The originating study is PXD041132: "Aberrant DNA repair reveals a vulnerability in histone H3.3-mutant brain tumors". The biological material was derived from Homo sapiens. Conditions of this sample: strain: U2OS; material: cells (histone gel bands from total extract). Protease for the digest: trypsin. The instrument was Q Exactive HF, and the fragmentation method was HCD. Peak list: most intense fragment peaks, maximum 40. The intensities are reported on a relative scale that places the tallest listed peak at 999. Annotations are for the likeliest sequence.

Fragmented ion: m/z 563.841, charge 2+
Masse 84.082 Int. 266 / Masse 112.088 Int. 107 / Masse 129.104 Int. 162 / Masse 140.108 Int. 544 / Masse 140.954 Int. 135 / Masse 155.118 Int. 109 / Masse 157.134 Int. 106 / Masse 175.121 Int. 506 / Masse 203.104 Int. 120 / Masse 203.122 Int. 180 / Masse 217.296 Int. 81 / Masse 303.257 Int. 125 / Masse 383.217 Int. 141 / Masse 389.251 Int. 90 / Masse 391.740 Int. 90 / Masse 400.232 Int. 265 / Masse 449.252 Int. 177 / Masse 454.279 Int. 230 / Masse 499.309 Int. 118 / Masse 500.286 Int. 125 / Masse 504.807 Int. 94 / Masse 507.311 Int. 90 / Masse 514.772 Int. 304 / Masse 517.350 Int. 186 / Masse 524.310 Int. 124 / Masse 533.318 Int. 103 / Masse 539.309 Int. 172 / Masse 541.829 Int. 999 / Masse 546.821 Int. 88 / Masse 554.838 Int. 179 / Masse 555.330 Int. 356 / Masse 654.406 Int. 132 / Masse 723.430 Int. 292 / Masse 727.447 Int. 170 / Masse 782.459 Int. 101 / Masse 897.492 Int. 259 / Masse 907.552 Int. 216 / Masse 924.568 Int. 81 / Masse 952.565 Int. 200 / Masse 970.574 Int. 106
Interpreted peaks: none made
Proposed peptide: none found
Neutral mass: 1125.667 Da